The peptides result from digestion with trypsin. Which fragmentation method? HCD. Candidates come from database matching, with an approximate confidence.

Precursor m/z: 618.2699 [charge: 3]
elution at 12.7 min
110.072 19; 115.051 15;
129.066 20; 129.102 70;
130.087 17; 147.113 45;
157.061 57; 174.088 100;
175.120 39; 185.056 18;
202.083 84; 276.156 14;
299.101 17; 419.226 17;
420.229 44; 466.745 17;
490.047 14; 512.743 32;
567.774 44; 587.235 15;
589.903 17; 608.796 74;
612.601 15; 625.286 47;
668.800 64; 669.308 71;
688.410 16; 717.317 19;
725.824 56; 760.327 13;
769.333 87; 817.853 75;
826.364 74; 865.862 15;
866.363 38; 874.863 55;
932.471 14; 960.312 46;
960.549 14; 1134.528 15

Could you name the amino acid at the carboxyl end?
K (lysine).

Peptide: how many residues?
Length: 16 residues.

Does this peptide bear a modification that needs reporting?
Negative.

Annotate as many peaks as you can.
| m/z | ion |
|---|---|
| 174.088 | a2 |
| 769.333 | y13²⁺ |
| 202.083 | b2 |
| 817.853 | y14-NH3²⁺ |
| 826.364 | y14²⁺ |
| 129.102 | y1-H2O |
| 668.800 | y11²⁺ |
| 725.824 | y12²⁺ |
| 625.286 | y10²⁺ |
| 147.113 | y1 |
| 567.774 | y9²⁺ |
| 717.317 | y12-NH3²⁺ |
| 185.056 | b2-NH3 |
| 130.087 | y1-NH3 |
| 299.101 | b3-NH3 |
| 466.745 | y7²⁺ |
| 688.410 | y5 |
| 1134.528 | y9 |
| 612.601 | p-NH3³⁺ |
| 932.471 | y7 |
| 760.327 | y13-H2O²⁺ |

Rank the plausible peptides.
NSNSNSDSDEDEQRKK
Assignment confidence: very high

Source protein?
RNA polymerase-associated protein CTR9 homolog (CTR9, Q6PD62), residues 1036 to 1051.

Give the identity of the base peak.
m/z: 174.088 | Ion: a2 | Description: the first 2 residues (NS), charge 1+, minus CO

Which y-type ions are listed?
y1, y5, y7, y9, y10, y11, y12, y13 and y14.